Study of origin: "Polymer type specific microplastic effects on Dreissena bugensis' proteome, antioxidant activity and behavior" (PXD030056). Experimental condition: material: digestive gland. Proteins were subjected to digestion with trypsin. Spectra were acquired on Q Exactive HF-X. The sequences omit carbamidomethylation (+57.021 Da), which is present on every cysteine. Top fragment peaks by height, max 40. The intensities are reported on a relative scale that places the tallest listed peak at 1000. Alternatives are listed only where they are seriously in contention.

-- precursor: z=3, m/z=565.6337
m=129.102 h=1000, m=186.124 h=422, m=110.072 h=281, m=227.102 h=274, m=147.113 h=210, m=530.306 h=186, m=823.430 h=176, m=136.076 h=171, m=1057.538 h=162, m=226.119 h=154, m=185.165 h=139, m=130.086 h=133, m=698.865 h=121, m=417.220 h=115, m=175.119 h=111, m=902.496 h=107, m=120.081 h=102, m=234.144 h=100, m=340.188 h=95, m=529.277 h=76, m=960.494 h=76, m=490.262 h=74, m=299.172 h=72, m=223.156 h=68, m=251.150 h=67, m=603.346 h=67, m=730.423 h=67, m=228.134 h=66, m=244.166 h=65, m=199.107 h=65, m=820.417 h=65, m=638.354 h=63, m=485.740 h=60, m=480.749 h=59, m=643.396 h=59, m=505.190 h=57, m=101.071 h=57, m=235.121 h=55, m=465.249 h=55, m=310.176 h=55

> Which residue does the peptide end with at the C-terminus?
K (lysine).

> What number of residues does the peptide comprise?
A total of 16 residues.

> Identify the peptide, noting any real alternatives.
[Acetyl]-AGKPELPHGYLGAQSK (0.99)

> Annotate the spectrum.
y(1) +K (147.113), y(2) +S (234.144), y(5) +GAQ (490.262), y(6) +L (603.346), y(8) +GY (823.430), y(9) +H (960.494), y(9)++ (480.749), y(10) +P (1057.538), y(10)++ (529.277), y(13)++ +PEL (698.865), b(3) +[Acetyl]-AGK (299.172), b(6) +PEL (638.354), b(9)++ +PHG (465.249), y(1)-H2O (129.102), y(1)-NH3 (130.086), internal PEL (340.188), immonium Q (101.071), immonium H (110.072), immonium Y (136.076)

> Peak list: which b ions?
b3, b6 and b9.

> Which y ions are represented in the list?
y1, y2, y5, y6, y8, y9, y10 and y13.

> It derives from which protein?
KY-like immunoglobulin-like domain-containing protein (DPMN_098173, A0A9D4LD64, Dreissena polymorpha), residues 2 to 17; number of other genes with the same peptide: 1.

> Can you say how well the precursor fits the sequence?
With a calculated m/z of 565.6335, the error comes to +0.3 ppm.